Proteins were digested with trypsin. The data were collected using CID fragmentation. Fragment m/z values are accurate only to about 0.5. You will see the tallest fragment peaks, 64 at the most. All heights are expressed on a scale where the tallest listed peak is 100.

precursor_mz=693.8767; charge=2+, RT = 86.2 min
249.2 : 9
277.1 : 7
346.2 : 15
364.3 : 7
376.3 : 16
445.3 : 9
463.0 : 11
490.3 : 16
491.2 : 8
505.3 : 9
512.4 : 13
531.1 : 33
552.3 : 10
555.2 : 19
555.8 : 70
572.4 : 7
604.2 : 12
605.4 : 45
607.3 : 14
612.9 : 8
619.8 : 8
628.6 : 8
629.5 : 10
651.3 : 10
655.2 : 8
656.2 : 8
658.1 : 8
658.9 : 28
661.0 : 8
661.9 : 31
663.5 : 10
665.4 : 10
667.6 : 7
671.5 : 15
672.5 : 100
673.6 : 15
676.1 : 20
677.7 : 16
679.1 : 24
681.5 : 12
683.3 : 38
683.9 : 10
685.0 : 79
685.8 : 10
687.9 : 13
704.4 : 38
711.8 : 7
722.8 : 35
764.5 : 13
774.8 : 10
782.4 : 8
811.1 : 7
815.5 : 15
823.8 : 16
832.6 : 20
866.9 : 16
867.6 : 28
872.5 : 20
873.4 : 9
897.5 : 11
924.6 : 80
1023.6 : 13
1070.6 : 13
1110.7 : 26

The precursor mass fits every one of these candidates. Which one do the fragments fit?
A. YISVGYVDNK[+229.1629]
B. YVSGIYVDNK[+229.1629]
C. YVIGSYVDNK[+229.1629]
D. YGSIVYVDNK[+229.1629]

Select A (YISVGYVDNK[+229.1629]). Matched ions (b and y): 16 for A, 9 for B, 8 for C and 8 for D.

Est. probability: 99%
Ions assigned:
376.3: y1 +K[+229.1629]
490.3: y2 +N
605.4: y3 +D
704.4: y4 +V
867.6: y5 +Y
924.6: y6 +G
463.0: y6 2+
1023.6: y7 +V
512.4: y7 2+
1110.7: y8 +S
555.8: y8 2+
277.1: b2 +YI
364.3: b3 +S
683.3: b6 +VGY
782.4: b7 +V
897.5: b8 +D
346.2: b3-H2O
445.3: b4-H2O
665.4: b6-H2O
764.5: b7-H2O
249.2: a2
685.0: precursor-H2O 2+